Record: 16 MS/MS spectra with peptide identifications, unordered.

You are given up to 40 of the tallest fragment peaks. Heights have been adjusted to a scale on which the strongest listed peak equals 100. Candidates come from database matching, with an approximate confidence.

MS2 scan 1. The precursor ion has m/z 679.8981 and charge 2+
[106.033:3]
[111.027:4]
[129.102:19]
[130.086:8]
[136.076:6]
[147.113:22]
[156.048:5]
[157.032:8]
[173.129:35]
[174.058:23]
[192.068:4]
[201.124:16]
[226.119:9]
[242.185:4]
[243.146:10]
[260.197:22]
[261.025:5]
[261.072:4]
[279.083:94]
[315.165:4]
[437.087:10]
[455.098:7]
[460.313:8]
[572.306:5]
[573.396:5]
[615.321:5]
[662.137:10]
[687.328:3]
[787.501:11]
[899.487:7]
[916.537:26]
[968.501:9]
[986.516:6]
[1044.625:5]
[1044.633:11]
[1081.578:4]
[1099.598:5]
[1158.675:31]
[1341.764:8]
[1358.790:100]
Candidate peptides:
- SLNKEDVLSILK: high, 99%
Bond coverage: 10 of 11
Marked peaks: 1358.790 prec | 173.129 a(2) | 1158.675 y(10) | 916.537 y(8) | 147.113 y(1) | 260.197 y(2) | 129.102 y(1)-H2O | 201.124 b(2) | 787.501 y(7) | 1044.633 y(9) | 243.146 int NK | 968.501 b(9)-H2O | 460.313 y(4) | 130.086 y(1)-NH3 | 899.487 b(8) | 986.516 b(9) | 1099.598 b(10) | 573.396 y(5) | 572.306 b(5) | 315.165 b(3) | 1081.578 b(10)-H2O | 242.185 y(2)-H2O | 687.328 b(6)

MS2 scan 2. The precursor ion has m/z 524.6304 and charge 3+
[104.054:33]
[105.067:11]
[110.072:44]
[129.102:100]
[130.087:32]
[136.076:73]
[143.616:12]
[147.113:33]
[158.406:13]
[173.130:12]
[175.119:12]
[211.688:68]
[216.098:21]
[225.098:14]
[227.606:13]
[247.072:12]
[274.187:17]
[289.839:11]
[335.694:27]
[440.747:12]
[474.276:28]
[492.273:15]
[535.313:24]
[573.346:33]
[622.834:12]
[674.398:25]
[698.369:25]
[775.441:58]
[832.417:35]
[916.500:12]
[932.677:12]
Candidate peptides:
- HRLQYVTTVNGRK: high, 99%
Bond coverage: 7 of 12
Marked peaks: 129.102 y(1)-H2O | 136.076 immonium Y | 775.441 y(7) | 110.072 immonium H | 573.346 y(5) | 147.113 y(1) | 130.087 y(1)-NH3 | 474.276 y(4) | 698.369 b(5) | 674.398 y(6) | 535.313 b(4) | 440.747 b(7)-H2O++

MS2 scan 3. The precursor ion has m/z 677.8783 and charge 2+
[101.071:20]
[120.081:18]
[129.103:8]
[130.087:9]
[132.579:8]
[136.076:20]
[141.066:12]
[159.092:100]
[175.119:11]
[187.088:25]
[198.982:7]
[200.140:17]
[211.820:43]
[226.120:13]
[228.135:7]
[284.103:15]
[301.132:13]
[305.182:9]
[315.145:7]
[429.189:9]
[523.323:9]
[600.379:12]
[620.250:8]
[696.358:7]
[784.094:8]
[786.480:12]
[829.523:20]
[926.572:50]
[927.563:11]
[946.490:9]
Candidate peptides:
- AGWNPGVVGIVASK: fairly high, 90%
Bond coverage: 4 of 13
Marked peaks: 159.092 immonium W | 926.572 y(10) | 829.523 y(9) | 101.071 a(2) | 301.132 int WN | 429.189 b(4) | 305.182 y(3) | 523.323 int PGVVGI | 130.087 y(1)-NH3 | 129.103 y(1)-H2O | 315.145 b(3)

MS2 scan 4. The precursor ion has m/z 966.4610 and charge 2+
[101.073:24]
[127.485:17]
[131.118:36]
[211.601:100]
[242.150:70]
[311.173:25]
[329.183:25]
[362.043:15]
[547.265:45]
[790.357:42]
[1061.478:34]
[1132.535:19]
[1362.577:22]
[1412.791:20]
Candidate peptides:
- LQSLQETAEAANEPM[+15.9949]QR: fairly high, 90%
Bond coverage: 6 of 16
Marked peaks: 242.150 b(2) | 547.265 y(4) | 790.357 y(6) | 1061.478 y(9) | 329.183 b(3) | 311.173 b(3)-H2O | 101.073 immonium Q | 1362.577 y(12)

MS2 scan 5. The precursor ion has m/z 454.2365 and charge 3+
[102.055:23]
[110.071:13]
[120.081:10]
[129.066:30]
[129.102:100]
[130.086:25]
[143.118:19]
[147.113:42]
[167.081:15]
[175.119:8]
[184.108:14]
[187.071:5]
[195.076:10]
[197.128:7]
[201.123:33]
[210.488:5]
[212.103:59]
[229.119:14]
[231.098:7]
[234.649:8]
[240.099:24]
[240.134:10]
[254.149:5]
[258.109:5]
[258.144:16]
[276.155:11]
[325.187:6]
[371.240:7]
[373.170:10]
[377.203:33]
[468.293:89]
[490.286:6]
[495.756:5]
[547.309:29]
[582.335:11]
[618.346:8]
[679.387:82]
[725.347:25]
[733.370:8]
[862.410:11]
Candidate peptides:
- EQIKEDAGLTEK: high, 99%
Bond coverage: 10 of 11
Marked peaks: 129.102 y(1)-H2O | 147.113 y(1) | 377.203 y(3) | 547.309 y(5) | 130.086 y(1)-NH3 | 725.347 b(6)-H2O | 240.099 b(2)-H2O | 102.055 a(1) | 258.144 y(2)-H2O | 276.155 y(2) | 862.410 y(8) | 373.170 int KED | 733.370 y(7) | 618.346 y(6) | 490.286 y(4) | 495.756 y(9)++ | 258.109 b(2)

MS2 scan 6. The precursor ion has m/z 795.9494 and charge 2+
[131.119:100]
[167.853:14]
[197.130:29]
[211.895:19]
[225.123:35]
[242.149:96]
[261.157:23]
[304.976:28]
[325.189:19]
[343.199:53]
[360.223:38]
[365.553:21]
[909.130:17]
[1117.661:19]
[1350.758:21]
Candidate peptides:
- LQTMSTPVFLIVNK: fairly high, 90%
Bond coverage: 5 of 13
Marked peaks: 242.149 b(2) | 343.199 b(3) | 360.223 y(3) | 225.123 b(2)-NH3 | 197.130 int PV | 261.157 y(2) | 325.189 b(3)-H2O | 1117.661 y(10)

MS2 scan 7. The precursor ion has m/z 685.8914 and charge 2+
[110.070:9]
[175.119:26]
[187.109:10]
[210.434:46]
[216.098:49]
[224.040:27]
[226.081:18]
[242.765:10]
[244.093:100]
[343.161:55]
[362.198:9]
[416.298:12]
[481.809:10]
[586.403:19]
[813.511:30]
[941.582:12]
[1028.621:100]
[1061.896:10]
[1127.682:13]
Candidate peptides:
- NEVSQQVAVLKR: high, 99%
Bond coverage: 6 of 11
Marked peaks: 244.093 b(2) | 1028.621 y(9) | 343.161 b(3) | 216.098 a(2) | 175.119 y(1) | 586.403 y(5) | 226.081 b(2)-H2O | 1127.682 y(10) | 941.582 y(8) | 416.298 y(3) | 187.109 int VS

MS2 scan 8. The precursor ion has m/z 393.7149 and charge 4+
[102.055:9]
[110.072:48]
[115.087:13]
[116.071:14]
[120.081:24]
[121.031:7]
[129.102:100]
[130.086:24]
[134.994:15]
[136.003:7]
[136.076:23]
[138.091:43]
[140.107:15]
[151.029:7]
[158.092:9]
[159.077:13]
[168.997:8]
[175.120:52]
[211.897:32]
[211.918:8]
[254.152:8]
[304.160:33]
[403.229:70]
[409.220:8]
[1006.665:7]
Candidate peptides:
- KIADERLDEVVER: fairly high, 90%
Bond coverage: 3 of 12
Marked peaks: 403.229 y(3) | 175.120 y(1) | 304.160 y(2) | 158.092 y(1)-NH3 | 102.055 immonium E

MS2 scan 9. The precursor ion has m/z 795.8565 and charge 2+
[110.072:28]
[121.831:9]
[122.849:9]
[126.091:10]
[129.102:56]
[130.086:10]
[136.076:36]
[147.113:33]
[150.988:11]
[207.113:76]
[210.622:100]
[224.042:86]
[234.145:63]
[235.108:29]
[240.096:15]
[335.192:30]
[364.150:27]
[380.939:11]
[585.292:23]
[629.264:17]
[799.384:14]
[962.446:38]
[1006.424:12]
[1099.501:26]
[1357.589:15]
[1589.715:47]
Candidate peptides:
- SFEQHYDVSYTSK: high, 99%
Bond coverage: 9 of 12
Marked peaks: 207.113 a(2) | 234.145 y(2) | 129.102 y(1)-H2O | 962.446 y(8) | 136.076 immonium Y | 147.113 y(1) | 335.192 y(3) | 235.108 b(2) | 110.072 immonium H | 364.150 b(3) | 1099.501 y(9) | 585.292 y(5) | 629.264 b(5) | 799.384 y(7) | 1006.424 b(8) | 130.086 y(1)-NH3

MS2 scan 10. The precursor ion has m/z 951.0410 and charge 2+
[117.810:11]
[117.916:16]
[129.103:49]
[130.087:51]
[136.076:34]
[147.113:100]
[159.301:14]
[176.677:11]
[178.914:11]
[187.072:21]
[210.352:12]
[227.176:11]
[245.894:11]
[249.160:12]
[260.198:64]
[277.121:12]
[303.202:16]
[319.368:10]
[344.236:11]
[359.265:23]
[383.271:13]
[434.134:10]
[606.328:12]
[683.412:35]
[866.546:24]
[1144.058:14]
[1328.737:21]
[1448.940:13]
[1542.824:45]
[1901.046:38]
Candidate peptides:
- LIRDGVVIFEGEVDVLK: fairly high, 90%
Bond coverage: 7 of 16
Marked peaks: 147.113 y(1) | 260.198 y(2) | 130.087 y(1)-NH3 | 129.103 y(1)-H2O | 1542.824 b(14) | 866.546 b(8) | 359.265 y(3) | 1328.737 b(12) | 187.072 int EG | 383.271 b(3) | 277.121 int FE | 227.176 b(2)

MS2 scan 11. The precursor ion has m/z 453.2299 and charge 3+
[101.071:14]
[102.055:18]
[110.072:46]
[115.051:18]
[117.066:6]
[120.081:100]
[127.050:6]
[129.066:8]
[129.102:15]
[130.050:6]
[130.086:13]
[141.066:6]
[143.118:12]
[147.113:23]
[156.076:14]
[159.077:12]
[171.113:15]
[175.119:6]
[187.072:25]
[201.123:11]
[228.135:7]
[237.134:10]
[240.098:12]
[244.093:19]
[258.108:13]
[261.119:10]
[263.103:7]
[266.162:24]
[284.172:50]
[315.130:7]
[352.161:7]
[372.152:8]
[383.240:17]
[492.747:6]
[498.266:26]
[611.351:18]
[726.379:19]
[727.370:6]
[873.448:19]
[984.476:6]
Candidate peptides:
- LGGEQFDIDVHK: high, 99%
Bond coverage: 9 of 11
Marked peaks: 120.081 immonium F | 284.172 y(2) | 110.072 immonium H | 498.266 y(4) | 187.072 int GE | 266.162 y(2)-H2O | 147.113 y(1) | 873.448 y(7) | 726.379 y(6) | 244.093 int GGE | 115.051 int GG | 611.351 y(5) | 102.055 immonium E | 383.240 y(3) | 171.113 b(2) | 129.102 y(1)-H2O | 101.071 immonium Q | 258.108 int EQ | 130.086 y(1)-NH3 | 240.098 int EQ-H2O | 143.118 a(2) | 159.077 int GE-CO | 237.134 int VH | 372.152 int GGEQ | 352.161 int DVH | 263.103 int FD | 315.130 int GEQ | 228.135 b(3) | 984.476 y(8)-NH3 | 492.747 y(8)-NH3++

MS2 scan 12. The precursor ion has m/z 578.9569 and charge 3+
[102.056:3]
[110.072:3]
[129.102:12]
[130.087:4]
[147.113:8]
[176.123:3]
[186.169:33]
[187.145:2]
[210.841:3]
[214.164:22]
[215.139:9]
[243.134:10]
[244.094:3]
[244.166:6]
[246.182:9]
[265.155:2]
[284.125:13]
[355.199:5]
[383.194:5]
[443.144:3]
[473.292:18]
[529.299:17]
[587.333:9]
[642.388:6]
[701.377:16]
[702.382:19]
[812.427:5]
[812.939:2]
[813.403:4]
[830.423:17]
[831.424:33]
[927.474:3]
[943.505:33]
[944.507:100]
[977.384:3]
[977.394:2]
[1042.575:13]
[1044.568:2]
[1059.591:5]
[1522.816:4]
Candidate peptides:
- QSDEYKNEVLPADVK: fairly high, 90%
Bond coverage: 4 of 14
Marked peaks: 529.299 y(5) | 129.102 y(1)-H2O | 246.182 y(2) | 147.113 y(1) | 642.388 y(6) | 130.087 y(1)-NH3 | 102.056 immonium E | 443.144 b(4)-NH3 | 977.384 b(8)-NH3 | 265.155 y(5)++

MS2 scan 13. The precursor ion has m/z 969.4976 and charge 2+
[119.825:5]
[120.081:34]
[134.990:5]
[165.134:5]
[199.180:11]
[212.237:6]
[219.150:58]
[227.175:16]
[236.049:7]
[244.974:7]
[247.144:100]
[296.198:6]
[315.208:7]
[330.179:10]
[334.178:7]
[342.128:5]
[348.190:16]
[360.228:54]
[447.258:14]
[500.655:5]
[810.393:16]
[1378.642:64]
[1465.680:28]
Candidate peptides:
- FVILSPDENISFEVNSK: fairly high, 90%
Bond coverage: 7 of 16
Marked peaks: 247.144 b(2) | 1378.642 y(12) | 219.150 a(2) | 360.228 b(3) | 120.081 immonium F | 1465.680 y(13) | 810.393 y(7) | 227.175 int IL | 348.190 y(3) | 447.258 y(4) | 199.180 int IL-CO | 330.179 y(3)-H2O | 342.128 int PDE

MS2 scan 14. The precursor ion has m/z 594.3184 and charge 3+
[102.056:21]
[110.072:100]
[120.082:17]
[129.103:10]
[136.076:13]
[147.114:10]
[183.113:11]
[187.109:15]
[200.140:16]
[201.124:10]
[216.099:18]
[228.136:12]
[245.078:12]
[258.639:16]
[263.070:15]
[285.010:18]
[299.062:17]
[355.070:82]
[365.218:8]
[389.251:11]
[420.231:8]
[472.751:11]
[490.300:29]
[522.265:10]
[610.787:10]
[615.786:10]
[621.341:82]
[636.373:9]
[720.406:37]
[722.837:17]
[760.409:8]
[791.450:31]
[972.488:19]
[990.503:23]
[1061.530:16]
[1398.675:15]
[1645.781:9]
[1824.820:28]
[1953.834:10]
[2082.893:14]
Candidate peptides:
- VRFVNSGTEAVMTTIR: fairly high, 90%
Bond coverage: 6 of 15
Marked peaks: 621.341 y(5) | 720.406 y(6) | 791.450 y(7) | 490.300 y(4) | 990.503 b(9) | 102.056 immonium E | 972.488 b(9)-H2O | 120.082 immonium F | 1061.530 b(10) | 389.251 y(3) | 522.265 b(10)-H2O++ | 760.409 b(7)

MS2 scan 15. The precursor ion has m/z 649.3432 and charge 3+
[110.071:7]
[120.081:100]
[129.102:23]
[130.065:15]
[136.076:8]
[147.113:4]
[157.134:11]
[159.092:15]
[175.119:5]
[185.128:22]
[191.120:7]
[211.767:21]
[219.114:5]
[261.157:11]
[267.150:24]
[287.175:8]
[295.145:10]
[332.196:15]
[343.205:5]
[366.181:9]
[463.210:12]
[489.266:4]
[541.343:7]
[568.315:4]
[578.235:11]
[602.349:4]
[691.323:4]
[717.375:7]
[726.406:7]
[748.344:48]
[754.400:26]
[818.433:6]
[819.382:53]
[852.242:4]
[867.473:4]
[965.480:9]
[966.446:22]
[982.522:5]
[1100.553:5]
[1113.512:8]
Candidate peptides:
- ISRPNWINFTDIEVNK: high, 99%
Bond coverage: 10 of 15
Marked peaks: 120.081 immonium F | 754.400 b(6) | 129.102 y(1)-H2O | 159.092 immonium W | 261.157 y(2) | 965.480 y(8) | 717.375 y(6) | 726.406 a(6) | 818.433 y(7) | 867.473 b(7) | 568.315 b(5) | 489.266 y(4) | 602.349 y(5) | 147.113 y(1)

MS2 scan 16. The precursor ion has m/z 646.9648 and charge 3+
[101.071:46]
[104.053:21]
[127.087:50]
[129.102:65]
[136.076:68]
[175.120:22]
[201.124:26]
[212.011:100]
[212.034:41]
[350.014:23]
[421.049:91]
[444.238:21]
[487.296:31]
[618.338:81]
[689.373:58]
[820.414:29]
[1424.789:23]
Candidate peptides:
- DKTHGDYSTNMAMQLAR: fairly high, 90%
Bond coverage: 5 of 16
Marked peaks: 618.338 y(5) | 136.076 immonium Y | 689.373 y(6) | 101.071 immonium Q | 487.296 y(4) | 820.414 y(7) | 175.120 y(1) | 104.053 immonium M

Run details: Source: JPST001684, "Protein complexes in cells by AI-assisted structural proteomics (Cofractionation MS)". organism=Bacillus subtilis subsp. subtilis str. 168. Proteins were proteolysed with trypsin. Instrument used: Q Exactive.